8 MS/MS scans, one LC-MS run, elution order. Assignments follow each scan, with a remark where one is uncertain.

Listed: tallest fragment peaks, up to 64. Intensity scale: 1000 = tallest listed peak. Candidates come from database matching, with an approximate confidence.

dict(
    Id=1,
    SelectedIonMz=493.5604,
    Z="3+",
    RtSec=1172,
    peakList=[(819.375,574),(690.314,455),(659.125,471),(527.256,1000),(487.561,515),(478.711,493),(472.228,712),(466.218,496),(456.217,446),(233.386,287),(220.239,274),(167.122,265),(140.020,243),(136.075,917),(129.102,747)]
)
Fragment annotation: 456.217 (b4), 527.256 (b5), 690.314 (b6), 478.711 (b8^2), 129.102 (y1-H2O), 472.228 (p-CH4SO^3), 487.561 (p-H2O^3), 136.075 (immonium Y)
Candidate sequences:
- SRPDAYEHTQM(ox)K | 90%
Source protein: B-cell receptor-associated protein 29 (BCAP29, Q9UHQ4)

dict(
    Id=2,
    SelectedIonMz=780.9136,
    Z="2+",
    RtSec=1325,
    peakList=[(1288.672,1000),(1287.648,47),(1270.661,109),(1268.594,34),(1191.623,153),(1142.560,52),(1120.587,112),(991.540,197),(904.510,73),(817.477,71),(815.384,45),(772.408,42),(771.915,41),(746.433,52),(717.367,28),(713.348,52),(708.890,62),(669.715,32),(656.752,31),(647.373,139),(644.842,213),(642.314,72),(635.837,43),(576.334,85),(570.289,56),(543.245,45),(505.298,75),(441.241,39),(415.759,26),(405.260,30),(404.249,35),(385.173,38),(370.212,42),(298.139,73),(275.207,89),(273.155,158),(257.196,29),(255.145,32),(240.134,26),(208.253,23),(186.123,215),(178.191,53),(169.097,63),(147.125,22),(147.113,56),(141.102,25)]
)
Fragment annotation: 147.113 (y1), 275.207 (y2), 404.249 (y3), 505.298 (y4), 576.334 (y5), 647.373 (y6), 746.433 (y7), 817.477 (y8), 904.510 (y9), 991.540 (y10), 1120.587 (y11), 1191.623 (y12), 1288.672 (y13), 644.842 (y13^2), 708.890 (y14^2), 273.155 (b3), 370.212 (b4), 441.241 (b5), 570.289 (b6), 815.384 (b9), 257.196 (y2-H2O), 1270.661 (y13-H2O), 635.837 (y13-H2O^2), 255.145 (b3-H2O), 1268.594 (b14-H2O), 771.915 (p-H2O^2), 772.408 (p-NH3^2), 141.102 (int(PA-CO)), 169.097 (int(PA)), 186.123 (int(GK)), 298.139 (int(PAE)), 385.173 (int(PAES))
Candidate sequences:
- SGKPAESSAVAATEKK | 99%
Source protein: NADH dehydrogenase [ubiquinone] 1 alpha subcomplex subunit 7 (NDUFA7, O95182)

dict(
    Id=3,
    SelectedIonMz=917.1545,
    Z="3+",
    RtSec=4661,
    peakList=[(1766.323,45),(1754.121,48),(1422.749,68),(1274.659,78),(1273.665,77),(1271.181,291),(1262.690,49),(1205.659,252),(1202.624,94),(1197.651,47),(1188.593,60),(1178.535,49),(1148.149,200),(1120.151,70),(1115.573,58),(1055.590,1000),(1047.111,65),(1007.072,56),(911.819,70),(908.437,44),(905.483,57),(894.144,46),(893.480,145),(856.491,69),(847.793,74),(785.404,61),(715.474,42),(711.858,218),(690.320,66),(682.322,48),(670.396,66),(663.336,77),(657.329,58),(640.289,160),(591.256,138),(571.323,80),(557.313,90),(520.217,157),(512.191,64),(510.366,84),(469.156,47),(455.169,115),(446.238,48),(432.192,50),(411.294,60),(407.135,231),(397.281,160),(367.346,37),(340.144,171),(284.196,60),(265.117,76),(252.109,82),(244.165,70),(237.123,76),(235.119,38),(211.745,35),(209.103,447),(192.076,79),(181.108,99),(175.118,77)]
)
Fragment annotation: 175.118 (y1), 856.491 (y8), 1007.072 (y18^2), 1055.590 (y19^2), 1148.149 (y21^2), 1205.659 (y22^2), 1271.181 (y23^2), 847.793 (y23^3), 893.480 (y24^3), 209.103 (b2), 340.144 (b3), 455.169 (b4), 512.191 (b5), 640.289 (b6), 181.108 (a2), 432.192 (int(MDGK)), 446.238 (int(FQVA))
Candidate sequences:
- AHMDGKPNLIFQVANTRPSPLTSVR | 90%
Source protein: Inward rectifier potassium channel 13 (KCNJ13, O60928)

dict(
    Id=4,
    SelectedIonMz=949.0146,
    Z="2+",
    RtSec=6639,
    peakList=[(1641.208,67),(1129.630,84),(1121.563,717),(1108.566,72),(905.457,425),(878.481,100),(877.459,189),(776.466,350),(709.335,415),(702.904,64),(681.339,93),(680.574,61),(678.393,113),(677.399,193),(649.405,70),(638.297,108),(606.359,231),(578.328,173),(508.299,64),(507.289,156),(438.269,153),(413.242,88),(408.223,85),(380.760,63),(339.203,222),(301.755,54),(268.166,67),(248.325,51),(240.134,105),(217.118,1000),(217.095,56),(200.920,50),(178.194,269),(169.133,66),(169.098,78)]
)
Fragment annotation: 217.118 (y2), 413.242 (y4), 1121.563 (y12), 268.166 (b3), 339.203 (b4), 507.289 (b6), 578.328 (b7), 677.399 (b8), 776.466 (b9), 649.405 (a8), 169.098 (int(AP)), 240.134 (int(APA)), 408.223 (int(PAPAA)), 438.269 (int(PAAVV))
Candidate sequences:
- VAPAPAAVVPPTGPGMAPVPT | 90%
Source protein: Dihydrolipoyllysine-residue acetyltransferase component of pyruvate dehydrogenase complex, mitochondrial (DLAT, P10515)

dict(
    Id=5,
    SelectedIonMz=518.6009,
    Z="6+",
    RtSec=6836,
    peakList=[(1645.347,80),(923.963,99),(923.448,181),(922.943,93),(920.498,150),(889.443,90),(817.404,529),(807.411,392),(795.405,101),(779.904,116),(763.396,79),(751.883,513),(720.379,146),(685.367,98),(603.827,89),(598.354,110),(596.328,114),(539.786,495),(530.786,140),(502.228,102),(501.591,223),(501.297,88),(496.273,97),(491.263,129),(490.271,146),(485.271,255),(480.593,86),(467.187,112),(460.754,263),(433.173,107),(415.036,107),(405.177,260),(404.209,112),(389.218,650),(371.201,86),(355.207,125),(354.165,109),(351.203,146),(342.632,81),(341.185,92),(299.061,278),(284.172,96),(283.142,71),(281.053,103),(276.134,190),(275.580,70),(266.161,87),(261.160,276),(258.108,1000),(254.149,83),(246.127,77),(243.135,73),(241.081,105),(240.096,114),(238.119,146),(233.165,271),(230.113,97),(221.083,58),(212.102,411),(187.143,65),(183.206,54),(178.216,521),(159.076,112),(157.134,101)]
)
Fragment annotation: 284.172 (y2), 355.207 (y3), 720.379 (y6), 807.411 (y7), 404.209 (y7^2), 920.498 (y8), 460.754 (y8^2), 496.273 (y9^2), 539.786 (y10^2), 485.271 (b5), 598.354 (b6), 596.328 (b12^2), 751.883 (b15^2), 501.591 (b15^3), 817.404 (b16^2), 922.943 (b18^2), 266.161 (y2-H2O), 530.786 (y10-H2O^2), 685.367 (b14-H2O^2), 258.108 (int(ADA)), 283.142 (int(PNA)), 923.448 (b18^2 isotope)
Candidate sequences:
- KVADALTNAVAHVD(-h2o)DMPNALSALSDLHAHK | 15%
- KVADALTNAVAHVDD(-h2o)MPNALSALSDLHAHK | 15%
- KVADALT(-h2o)NAVAHVDDMPNALSALSDLHAHK | 10%

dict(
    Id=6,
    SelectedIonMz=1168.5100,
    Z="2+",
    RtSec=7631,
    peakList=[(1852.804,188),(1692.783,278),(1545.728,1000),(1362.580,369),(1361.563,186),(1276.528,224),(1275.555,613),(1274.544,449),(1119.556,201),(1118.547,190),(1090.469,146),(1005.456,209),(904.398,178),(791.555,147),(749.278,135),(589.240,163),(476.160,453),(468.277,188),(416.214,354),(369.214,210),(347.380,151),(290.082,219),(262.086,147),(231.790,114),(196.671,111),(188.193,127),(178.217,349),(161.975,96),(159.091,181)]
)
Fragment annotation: 416.214 (y4), 1090.469 (y10), 1274.544 (y12), 1361.563 (y13), 290.082 (b2), 476.160 (b3), 589.240 (b4), 749.278 (b5), 262.086 (a2), 159.091 (immonium W), 1275.555 (y12 isotope)
Candidate sequences:
- C(cam)EWLC(cam)LLSPSGPVC(cam)TC(cam)PN(deam)GK | 75%

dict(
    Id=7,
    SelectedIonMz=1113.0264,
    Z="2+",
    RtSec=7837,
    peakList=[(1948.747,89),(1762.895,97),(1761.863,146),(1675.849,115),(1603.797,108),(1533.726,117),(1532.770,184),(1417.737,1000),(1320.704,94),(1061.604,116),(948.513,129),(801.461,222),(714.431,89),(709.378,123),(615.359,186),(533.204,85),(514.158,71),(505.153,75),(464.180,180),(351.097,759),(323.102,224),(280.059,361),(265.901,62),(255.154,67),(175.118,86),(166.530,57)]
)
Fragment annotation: 175.118 (y1), 615.359 (y5), 714.431 (y6), 801.461 (y7), 948.513 (y8), 1061.604 (y9), 1320.704 (y12), 1417.737 (y13), 709.378 (y13^2), 1532.770 (y14), 1603.797 (y15), 1761.863 (y17), 280.059 (b2), 351.097 (b3), 464.180 (b4), 533.204 (b5-H2O), 323.102 (a3)
Candidate sequences:
- C(triox)QALSAADPGSDLFSVQALQR | 90%
Source protein: Spectrin alpha chain, erythrocytic 1 (SPTA1, P02549)

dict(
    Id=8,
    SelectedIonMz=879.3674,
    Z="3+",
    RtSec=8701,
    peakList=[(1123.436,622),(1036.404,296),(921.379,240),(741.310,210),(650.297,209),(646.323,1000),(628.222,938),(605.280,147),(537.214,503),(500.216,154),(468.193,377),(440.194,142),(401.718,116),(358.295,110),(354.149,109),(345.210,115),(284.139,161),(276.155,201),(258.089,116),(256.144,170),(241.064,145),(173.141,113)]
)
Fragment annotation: 276.155 (y2), 646.323 (y5), 921.379 (y7), 1036.404 (y8), 1123.436 (y9), 241.064 (b2), 354.149 (b3), 468.193 (b4), 628.222 (b5), 741.310 (b6), 440.194 (a4), 256.144 (int(PW-CO)), 258.089 (int(PC(cam))), 284.139 (int(PW)), 500.216 (int(PC(cam)IE))
Candidate sequences:
- C(pyrocam)PINC(cam)LLGDFGPWSDC(cam)DPC(cam)IEK | 40%

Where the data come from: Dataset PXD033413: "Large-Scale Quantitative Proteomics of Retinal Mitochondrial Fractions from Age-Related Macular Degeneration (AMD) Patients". Material from Homo sapiens was analysed. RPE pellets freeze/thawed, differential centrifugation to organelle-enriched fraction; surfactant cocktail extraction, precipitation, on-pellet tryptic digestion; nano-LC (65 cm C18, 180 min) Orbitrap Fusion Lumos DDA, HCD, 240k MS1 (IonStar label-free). Experimental condition: material: retinal pigment epithelium, organelle-enriched fraction; clinical group: early AMD (Minnesota Grading System stage 2). Peptides were generated by digestion with trypsin. Measured on Orbitrap Fusion Lumos.